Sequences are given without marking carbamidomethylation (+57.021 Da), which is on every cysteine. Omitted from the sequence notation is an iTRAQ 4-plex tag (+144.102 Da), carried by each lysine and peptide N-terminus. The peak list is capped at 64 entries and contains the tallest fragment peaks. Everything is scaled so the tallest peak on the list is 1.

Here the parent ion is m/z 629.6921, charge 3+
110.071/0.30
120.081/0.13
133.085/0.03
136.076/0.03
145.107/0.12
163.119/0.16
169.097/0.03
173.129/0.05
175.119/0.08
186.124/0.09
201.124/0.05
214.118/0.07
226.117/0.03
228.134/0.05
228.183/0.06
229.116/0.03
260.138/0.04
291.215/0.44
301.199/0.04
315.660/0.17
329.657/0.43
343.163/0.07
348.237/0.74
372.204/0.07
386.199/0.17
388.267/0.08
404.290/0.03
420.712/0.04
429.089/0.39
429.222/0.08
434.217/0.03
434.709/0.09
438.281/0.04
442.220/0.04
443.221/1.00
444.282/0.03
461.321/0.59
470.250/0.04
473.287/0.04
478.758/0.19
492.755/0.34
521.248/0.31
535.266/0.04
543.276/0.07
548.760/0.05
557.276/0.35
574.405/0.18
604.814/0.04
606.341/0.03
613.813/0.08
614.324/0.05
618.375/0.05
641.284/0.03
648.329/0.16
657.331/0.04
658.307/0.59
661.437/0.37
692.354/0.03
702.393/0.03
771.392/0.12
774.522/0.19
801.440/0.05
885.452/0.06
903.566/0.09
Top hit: DFNHINVELSLLGK (confidence 99%)
Calculated monoisotopic mass: 1886.0505 Da
Precursor mass error: +2.1 ppm
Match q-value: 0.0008
Source protein: Large ribosomal subunit protein uL6 (RPL9, P32969)
Identified fragments:
110.071/0.30 "imm(H)"
120.081/0.13 "imm(F)"
133.085/0.03 "unassigned"
136.076/0.03 "unassigned"
145.107/0.12 "unassigned"
163.119/0.16 "unassigned"
169.097/0.03 "unassigned"
173.129/0.05 "int. LS-CO"
175.119/0.08 "unassigned"
186.124/0.09 "int. NV-CO"
201.124/0.05 "int. LS"
214.118/0.07 "int. NV"
226.117/0.03 "unassigned"
228.134/0.05 "int. IN"
228.183/0.06 "unassigned"
229.116/0.03 "int. VE"
260.138/0.04 "b1"
291.215/0.44 "y1"
301.199/0.04 "unassigned"
315.660/0.17 "unassigned"
329.657/0.43 "b4 2+"
343.163/0.07 "int. NVE"
348.237/0.74 "y2"
372.204/0.07 "unassigned"
386.199/0.17 "b5 2+"
388.267/0.08 "unassigned"
404.290/0.03 "unassigned"
420.712/0.04 "unassigned"
429.089/0.39 "unassigned"
429.222/0.08 "unassigned"
434.217/0.03 "b6-H2O 2+"
434.709/0.09 "b6-NH3 2+"
438.281/0.04 "unassigned"
442.220/0.04 "unassigned"
443.221/1.00 "b6 2+"
444.282/0.03 "unassigned"
461.321/0.59 "y3"
470.250/0.04 "unassigned"
473.287/0.04 "unassigned"
478.758/0.19 "unassigned"
492.755/0.34 "b7 2+"
521.248/0.31 "b3"
535.266/0.04 "unassigned"
543.276/0.07 "unassigned"
548.760/0.05 "b8-NH3 2+"
557.276/0.35 "b8 2+"
574.405/0.18 "y4"
604.814/0.04 "b9-H2O 2+"
606.341/0.03 "unassigned"
613.813/0.08 "b9 2+"
614.324/0.05 "unassigned"
618.375/0.05 "unassigned"
641.284/0.03 "b4-NH3"
648.329/0.16 "b10-H2O 2+"
657.331/0.04 "b10 2+"
658.307/0.59 "b4"
661.437/0.37 "y5"
692.354/0.03 "unassigned"
702.393/0.03 "unassigned"
771.392/0.12 "b5"
774.522/0.19 "y6"
801.440/0.05 "unassigned"
885.452/0.06 "unassigned"
903.566/0.09 "y7"

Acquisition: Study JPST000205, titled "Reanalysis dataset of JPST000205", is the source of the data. The sample is from Homo sapiens. Experimental condition: strain: HCT116; material: cells; health: colorectal cancer; itraq mix: metastatic clone (116, 117) vs non-metastatic parent clone (114, 115). Digest: trypsin. For these measurements the instrument was LTQ Orbitrap Velos.